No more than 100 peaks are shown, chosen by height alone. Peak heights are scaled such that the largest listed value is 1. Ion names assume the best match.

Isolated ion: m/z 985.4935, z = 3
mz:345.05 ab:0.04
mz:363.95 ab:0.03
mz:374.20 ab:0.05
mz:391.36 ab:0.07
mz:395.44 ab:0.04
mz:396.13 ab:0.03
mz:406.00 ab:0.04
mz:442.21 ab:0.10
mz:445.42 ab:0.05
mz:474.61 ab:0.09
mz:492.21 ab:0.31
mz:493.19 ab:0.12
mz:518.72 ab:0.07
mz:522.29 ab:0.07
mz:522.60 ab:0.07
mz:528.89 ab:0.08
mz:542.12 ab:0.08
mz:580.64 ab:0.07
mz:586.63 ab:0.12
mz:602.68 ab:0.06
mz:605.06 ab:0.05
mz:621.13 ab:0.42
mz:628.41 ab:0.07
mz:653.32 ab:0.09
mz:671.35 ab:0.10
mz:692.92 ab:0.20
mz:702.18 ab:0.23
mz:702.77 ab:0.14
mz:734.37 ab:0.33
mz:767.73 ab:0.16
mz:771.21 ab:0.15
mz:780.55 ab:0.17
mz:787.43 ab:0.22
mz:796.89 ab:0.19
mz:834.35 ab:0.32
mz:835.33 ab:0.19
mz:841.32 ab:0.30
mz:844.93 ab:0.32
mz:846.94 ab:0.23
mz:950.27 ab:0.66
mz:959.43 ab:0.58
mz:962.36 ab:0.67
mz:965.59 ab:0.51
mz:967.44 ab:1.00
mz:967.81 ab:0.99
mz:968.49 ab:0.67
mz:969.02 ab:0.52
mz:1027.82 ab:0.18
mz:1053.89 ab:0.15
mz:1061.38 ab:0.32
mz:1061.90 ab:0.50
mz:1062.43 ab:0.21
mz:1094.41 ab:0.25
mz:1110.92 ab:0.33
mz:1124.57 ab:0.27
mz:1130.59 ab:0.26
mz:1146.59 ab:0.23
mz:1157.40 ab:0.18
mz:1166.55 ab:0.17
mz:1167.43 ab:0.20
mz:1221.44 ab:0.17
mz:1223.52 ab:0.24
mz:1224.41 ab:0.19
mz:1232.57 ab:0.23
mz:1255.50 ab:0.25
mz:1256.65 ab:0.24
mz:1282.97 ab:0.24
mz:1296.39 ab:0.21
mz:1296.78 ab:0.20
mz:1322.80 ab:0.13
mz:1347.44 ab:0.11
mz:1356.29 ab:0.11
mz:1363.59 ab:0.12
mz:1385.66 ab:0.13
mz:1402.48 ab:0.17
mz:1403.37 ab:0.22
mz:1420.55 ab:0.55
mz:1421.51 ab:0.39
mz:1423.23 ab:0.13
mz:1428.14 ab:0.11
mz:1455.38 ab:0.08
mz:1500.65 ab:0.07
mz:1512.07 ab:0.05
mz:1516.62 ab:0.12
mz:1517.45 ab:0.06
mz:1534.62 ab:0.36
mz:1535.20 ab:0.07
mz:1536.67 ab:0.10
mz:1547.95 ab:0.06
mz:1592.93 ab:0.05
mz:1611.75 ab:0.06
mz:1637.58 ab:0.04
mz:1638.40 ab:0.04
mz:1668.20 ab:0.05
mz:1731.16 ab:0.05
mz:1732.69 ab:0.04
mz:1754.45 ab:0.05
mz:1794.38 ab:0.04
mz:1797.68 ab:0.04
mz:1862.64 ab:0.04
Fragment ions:
492.21 → y4
493.19 → y4 isotope
586.63 → b10 2+
621.13 → y5
653.32 → b6-H2O
671.35 → b6
734.37 → y6
767.73 → y13 2+
841.32 → y14 2+
962.36 → y8-H2O
1061.90 → b18 2+
1094.41 → y9
1110.92 → b19 2+
1167.43 → b20 2+
1223.52 → y10
1224.41 → y10 isotope
1232.57 → b21 2+
1255.50 → b11-H2O
1256.65 → b11-H2O isotope
1282.97 → b22 2+
1363.59 → y23-H2O 2+
1420.55 → b12
1421.51 → b12 isotope
1500.65 → b13-NH3
1516.62 → y13-H2O
1517.45 → y13-H2O isotope
1534.62 → y13
Suggested sequence: LPTVFIDQEETFPTLENFVLETSER, 90%
Modifications: none; Calculated monoisotopic mass: 2953.4597 Da; Precursor mass error: -0.3 ppm; Share of listed intensity explained: 35%; Backbone bonds with an ion: 11 of 24; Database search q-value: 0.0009; Species: Saccharomyces cerevisiae; Observed mass: 2953.459 Da

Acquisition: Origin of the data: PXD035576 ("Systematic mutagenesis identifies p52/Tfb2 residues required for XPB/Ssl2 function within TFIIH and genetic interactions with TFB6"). The sample originates from Saccharomyces cerevisiae. Sample conditions: material: Rad3-protein A immunoprecipitate (TFIIH) from whole-cell extract; medium: CSM minus leucine; extract: IgG pull-down, TEV elution, trypsin digest. The sample was digested using trypsin. Data acquired on Orbitrap Eclipse. Low-resolution MS/MS; allow 0.5 m/z on fragment masses.